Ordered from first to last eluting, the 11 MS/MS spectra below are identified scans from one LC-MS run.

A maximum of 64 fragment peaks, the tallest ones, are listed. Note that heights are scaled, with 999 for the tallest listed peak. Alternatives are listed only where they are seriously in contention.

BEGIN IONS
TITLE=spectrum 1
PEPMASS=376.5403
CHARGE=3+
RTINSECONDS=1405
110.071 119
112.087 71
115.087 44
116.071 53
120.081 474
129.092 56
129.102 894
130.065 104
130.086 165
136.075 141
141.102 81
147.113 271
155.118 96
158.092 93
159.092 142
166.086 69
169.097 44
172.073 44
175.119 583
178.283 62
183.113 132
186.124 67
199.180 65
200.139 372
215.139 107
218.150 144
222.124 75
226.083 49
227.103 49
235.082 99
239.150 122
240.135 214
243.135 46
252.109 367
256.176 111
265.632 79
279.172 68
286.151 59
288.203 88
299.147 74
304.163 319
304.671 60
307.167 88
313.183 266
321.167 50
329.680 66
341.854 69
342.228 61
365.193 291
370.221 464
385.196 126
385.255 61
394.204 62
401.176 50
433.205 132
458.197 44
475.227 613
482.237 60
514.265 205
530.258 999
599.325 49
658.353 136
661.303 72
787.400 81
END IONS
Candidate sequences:
1. NLLEKPEER 99%
PTMs: none; Backbone bonds with an ion: 6 of 8
Marked peaks: y4 = 530.258, y1 = 175.119, a2 = 200.139, y2 = 304.163, y5 = 658.353, y3 = 433.205, y6-H2O++ = 385.196, y1-NH3 = 158.092, y6 = 787.400, y4++ = 265.632, Imm-R-NH3 = 112.087, y5++ = 329.680, y6++ = 394.204, y2-H2O = 286.151, y5-NH3++ = 321.167

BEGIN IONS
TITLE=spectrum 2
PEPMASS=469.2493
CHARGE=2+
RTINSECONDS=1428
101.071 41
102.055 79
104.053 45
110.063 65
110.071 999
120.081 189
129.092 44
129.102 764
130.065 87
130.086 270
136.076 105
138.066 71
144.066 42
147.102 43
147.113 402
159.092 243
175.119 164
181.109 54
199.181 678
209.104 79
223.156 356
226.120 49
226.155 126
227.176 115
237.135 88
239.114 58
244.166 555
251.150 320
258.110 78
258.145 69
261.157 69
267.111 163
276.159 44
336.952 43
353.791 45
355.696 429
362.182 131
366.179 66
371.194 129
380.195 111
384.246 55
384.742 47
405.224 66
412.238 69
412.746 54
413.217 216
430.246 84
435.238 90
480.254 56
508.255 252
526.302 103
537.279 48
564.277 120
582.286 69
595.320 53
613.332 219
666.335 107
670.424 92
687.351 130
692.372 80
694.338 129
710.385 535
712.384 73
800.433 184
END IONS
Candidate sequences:
1. HLEQWPK 99%
PTMs: none; Backbone bonds with an ion: 6 of 6
Marked peaks: Imm-H = 110.071, y1-H2O = 129.102, y2 = 244.166, y1 = 147.113, a2 = 223.156, b2 = 251.150, y1-NH3 = 130.086, b4 = 508.255, Imm-W = 159.092, y3-NH3 = 413.217, y6 = 800.433, b3-H2O = 362.182, y5 = 687.351, internal LEQ = 371.194, b5 = 694.338, y2-H2O = 226.155, b3 = 380.195, a5 = 666.335, y3 = 430.246, Imm-E = 102.055, internal EQ = 258.110, y3-H2O = 412.238, Imm-Q = 101.071

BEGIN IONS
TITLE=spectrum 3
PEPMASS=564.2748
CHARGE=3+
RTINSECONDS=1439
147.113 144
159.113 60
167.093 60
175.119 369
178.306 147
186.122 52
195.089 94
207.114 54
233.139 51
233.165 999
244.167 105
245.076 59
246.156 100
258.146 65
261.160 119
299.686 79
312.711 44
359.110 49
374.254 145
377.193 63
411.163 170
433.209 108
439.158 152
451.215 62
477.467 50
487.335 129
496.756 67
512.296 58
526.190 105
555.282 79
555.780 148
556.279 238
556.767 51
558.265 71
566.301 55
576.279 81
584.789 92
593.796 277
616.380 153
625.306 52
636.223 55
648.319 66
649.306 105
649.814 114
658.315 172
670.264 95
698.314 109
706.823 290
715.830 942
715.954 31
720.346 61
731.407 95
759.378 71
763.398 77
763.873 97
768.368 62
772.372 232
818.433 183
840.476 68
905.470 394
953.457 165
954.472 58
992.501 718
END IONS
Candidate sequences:
1. FIDEGHSSSDEIKAR 99%
PTMs: none; Backbone bonds with an ion: 13 of 14
Marked peaks: a2 = 233.165, y13++ = 715.830, y9 = 992.501, y8 = 905.470, y1 = 175.119, y13-H2O++ = 706.823, y11++ = 593.796, y10-H2O++ = 556.279, y14++ = 772.372, y7 = 818.433, y12++ = 658.315, internal EGHS = 411.163, y5 = 616.380, internal DEGH = 439.158, y3 = 374.254, y4 = 487.335, b2 = 261.160, y12-H2O++ = 649.306, y2 = 246.156, y6 = 731.407, internal GH = 195.089, y11-H2O++ = 584.789, y5-H2O++ = 299.686, precursor-H2O+++ = 558.265, y9++ = 496.756, internal GH-CO = 167.093, internal DE = 245.076, y10-NH3++ = 556.767

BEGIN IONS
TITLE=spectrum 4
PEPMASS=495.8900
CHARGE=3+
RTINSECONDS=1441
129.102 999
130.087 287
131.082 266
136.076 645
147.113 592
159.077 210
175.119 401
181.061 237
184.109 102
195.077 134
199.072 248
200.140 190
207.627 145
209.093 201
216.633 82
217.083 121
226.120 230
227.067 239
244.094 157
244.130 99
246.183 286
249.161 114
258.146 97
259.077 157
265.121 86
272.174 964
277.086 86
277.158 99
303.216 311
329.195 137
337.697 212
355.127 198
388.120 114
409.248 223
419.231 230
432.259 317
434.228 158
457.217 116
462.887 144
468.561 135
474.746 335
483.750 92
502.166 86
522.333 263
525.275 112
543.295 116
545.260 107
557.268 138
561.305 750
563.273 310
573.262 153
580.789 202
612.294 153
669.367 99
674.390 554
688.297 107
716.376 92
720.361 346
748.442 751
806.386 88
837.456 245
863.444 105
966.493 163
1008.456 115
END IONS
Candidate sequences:
1. EDQM[Oxidation]EYLEEKR 99%
PTMs: oxidation on M4; Backbone bonds with an ion: 8 of 10
Marked peaks: y4 = 561.305, Imm-Y = 136.076, y5 = 674.390, y1 = 175.119, y7-H2O++ = 474.746, y3 = 432.259, y2 = 303.216, y6 = 837.456, b2-H2O = 227.067, y6++ = 419.231, y5++ = 337.697, b3-H2O = 355.127, y7 = 966.493, y9-H2O++ = 612.294, y3-H2O++ = 207.627, y8++ = 557.268, a2 = 217.083, y4-H2O = 543.295, y7++ = 483.750, b4-H2O = 502.166, y3++ = 216.633

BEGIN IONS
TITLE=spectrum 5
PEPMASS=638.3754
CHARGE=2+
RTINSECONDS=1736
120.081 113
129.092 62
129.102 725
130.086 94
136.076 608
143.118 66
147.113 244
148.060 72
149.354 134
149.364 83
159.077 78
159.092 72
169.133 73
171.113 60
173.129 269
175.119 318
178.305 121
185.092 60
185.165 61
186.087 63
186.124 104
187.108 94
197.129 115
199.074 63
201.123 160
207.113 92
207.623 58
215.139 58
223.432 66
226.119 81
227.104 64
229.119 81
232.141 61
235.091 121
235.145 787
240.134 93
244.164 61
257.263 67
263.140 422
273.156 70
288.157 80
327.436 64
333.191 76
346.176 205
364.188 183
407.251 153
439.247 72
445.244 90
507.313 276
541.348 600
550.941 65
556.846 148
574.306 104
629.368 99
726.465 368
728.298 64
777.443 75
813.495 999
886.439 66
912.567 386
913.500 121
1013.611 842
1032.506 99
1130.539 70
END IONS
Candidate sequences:
1. YVTVSGKPVLGR 99%
PTMs: none; Backbone bonds with an ion: 8 of 11
Marked peaks: y8 = 813.495, y10 = 1013.611, a2 = 235.145, Imm-Y = 136.076, y5 = 541.348, b2 = 263.140, y9 = 912.567, y7 = 726.465, y1 = 175.119, y10++ = 507.313, internal VT-CO = 173.129, b3-H2O = 346.176, b3 = 364.188, internal VT = 201.123, y8++ = 407.251, y11++ = 556.846, internal PV = 197.129, internal GK = 186.124, precursor-H2O++ = 629.368, internal VS = 187.108, b4-H2O = 445.244, internal TVS = 288.157, internal PV-CO = 169.133, internal SGK = 273.156, internal LG-CO = 143.118, y2 = 232.141, internal LG = 171.113

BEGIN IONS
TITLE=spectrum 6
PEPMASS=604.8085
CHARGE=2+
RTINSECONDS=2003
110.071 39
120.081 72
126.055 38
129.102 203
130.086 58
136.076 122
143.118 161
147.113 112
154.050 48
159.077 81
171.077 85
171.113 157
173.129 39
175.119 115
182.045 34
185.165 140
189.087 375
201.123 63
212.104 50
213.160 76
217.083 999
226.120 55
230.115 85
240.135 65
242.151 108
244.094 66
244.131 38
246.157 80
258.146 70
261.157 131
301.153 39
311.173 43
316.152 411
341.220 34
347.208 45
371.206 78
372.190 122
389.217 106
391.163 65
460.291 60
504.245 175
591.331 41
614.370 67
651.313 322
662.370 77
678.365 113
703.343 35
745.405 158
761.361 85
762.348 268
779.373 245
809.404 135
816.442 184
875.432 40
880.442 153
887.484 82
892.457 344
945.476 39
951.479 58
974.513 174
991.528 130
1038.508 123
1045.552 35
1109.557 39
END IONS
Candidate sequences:
1. VASAAM[Oxidation]AMLTAR 95%
PTMs: oxidation on M6; Backbone bonds with an ion: 11 of 11
Marked peaks: y8-CH4SO = 816.442, y10-CH4SO = 974.513, a2 = 143.118, y7-CH4SO = 745.405, b2 = 171.113, y8 = 880.442, y7 = 809.404, y10 = 1038.508, y1 = 175.119, y9-CH4SO = 887.484, y2 = 246.157, y6 = 662.370, b3 = 258.146, b3-H2O = 240.135, y4 = 460.291, y9 = 951.479, y3 = 347.208, b4-H2O = 311.173, y5 = 591.331, y11 = 1109.557, y11-CH4SO = 1045.552

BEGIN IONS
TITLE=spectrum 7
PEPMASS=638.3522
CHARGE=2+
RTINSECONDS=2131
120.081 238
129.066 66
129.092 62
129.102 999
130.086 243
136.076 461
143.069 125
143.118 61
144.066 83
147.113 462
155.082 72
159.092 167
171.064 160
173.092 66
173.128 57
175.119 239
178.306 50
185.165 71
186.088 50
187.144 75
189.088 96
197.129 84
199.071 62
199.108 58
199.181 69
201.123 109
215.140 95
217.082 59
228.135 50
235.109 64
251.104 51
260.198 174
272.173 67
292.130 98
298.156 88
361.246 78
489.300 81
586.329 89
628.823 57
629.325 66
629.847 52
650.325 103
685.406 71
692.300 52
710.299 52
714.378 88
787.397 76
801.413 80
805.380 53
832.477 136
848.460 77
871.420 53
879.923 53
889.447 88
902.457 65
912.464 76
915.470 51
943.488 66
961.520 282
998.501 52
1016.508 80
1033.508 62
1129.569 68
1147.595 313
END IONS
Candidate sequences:
1. KWETELQTLK 99%
PTMs: none; Backbone bonds with an ion: 7 of 9
Marked peaks: y1-H2O = 129.102, y1 = 147.113, y9 = 1147.595, y8 = 961.520, y1-NH3 = 130.086, y2 = 260.198, Imm-W = 159.092, y7 = 832.477, b2-NH3 = 298.156, y4 = 489.300, b8 = 1016.508, y3 = 361.246, b6 = 787.397, b9 = 1129.569, b8-H2O = 998.501, precursor-NH3++ = 629.847, b7 = 915.470

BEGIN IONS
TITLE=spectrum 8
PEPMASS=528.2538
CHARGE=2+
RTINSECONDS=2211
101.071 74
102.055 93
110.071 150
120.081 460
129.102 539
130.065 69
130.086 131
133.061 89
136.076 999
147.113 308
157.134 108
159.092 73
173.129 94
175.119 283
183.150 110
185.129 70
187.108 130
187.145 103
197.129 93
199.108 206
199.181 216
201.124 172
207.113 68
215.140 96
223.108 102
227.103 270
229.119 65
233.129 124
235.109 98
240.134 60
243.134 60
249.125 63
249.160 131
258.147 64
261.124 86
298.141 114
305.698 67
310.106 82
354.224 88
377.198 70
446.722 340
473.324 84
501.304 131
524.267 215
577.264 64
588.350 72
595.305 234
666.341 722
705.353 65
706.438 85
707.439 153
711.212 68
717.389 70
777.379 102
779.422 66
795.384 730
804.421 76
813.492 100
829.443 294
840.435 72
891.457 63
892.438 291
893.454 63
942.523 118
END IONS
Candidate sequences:
1. YPEAAFMAR 99%
PTMs: none; Backbone bonds with an ion: 7 of 8
Marked peaks: Imm-Y = 136.076, y7 = 795.384, y6 = 666.341, Imm-F = 120.081, y8++ = 446.722, y8 = 892.438, y1 = 175.119, internal PE = 227.103, y5 = 595.305, y4 = 524.267, internal PE-CO = 199.108, a2 = 233.129, internal PEA = 298.141, y7-H2O = 777.379, Imm-E = 102.055, b2 = 261.124, y3 = 377.198

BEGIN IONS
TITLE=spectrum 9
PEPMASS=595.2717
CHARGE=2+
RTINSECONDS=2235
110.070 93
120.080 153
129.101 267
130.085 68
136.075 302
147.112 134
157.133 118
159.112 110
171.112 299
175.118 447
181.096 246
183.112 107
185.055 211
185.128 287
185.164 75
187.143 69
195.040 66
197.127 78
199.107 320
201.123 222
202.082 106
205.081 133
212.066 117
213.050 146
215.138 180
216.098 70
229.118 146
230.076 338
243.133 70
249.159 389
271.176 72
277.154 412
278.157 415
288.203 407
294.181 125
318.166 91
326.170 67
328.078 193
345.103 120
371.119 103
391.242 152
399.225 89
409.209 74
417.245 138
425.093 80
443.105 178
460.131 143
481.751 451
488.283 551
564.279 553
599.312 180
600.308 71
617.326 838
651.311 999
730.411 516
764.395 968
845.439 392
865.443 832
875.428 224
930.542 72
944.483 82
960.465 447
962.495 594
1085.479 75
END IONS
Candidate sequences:
1. DNDDLEAEIR 99%
PTMs: none; Backbone bonds with an ion: 8 of 9
Marked peaks: y5 = 617.326, y4 = 488.283, y6 = 730.411, y1 = 175.118, y8 = 960.465, y2 = 288.203, y7 = 845.439, b2 = 230.076, b3-NH3 = 328.078, y5-H2O = 599.312, b4-NH3 = 443.105, b2-NH3 = 213.050, b4 = 460.131, y3 = 417.245, b3 = 345.103, b2-H2O = 212.066, a2 = 202.082, y2-NH3 = 271.176

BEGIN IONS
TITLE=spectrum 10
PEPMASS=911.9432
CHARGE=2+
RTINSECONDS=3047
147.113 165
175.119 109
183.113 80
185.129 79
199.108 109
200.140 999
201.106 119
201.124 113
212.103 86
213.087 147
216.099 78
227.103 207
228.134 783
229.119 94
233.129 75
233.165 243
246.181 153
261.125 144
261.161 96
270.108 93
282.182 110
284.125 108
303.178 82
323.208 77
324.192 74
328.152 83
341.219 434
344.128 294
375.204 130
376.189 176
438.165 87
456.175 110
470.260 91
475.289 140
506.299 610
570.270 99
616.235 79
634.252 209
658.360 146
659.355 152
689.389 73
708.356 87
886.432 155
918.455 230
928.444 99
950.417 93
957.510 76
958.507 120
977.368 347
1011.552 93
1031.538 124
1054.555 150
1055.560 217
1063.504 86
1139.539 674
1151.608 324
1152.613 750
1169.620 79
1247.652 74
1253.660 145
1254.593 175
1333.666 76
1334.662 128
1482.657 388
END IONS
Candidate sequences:
1. NLIPMDPNGYSDPYVK 99%
PTMs: none; Backbone bonds with an ion: 8 of 15
Marked peaks: a2 = 200.140, b2 = 228.134, y10 = 1139.539, y4 = 506.299, b3 = 341.219, y13 = 1482.657, internal PMD = 344.128, y1 = 147.113, y2 = 246.181, y10++ = 570.270, y8 = 928.444, y6 = 708.356, b3-H2O = 323.208, b3-NH3 = 324.192

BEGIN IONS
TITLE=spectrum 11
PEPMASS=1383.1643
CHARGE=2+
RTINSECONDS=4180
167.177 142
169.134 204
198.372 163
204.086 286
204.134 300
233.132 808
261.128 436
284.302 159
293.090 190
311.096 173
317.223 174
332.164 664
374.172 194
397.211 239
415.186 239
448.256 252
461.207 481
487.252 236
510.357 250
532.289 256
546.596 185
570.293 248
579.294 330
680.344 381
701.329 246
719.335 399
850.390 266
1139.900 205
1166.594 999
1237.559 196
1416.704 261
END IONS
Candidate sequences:
1. M[Oxidation]IAEVDTTNSGTISYPEFLTMMLGK 90%
PTMs: oxidation on M1; Backbone bonds with an ion: 10 of 24
Marked peaks: y10 = 1166.594, a2 = 233.132, b3 = 332.164, b4 = 461.207, b2 = 261.128, y6 = 680.344, y5 = 579.294, y2 = 204.134, y12 = 1416.704, y4 = 448.256, b4-CH4SO = 397.211, internal PEFL = 487.252, internal PEF = 374.172, y3 = 317.223

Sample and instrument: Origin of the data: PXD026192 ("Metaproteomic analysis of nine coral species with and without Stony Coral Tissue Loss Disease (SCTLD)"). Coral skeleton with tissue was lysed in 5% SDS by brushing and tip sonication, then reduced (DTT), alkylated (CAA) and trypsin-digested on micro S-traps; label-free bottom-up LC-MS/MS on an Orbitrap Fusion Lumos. The sample: organism: Pseudodiploria clivosa; material: coral nubbin (tissue with skeleton). Protease: trypsin. Mass spectrometer: Orbitrap Fusion Lumos.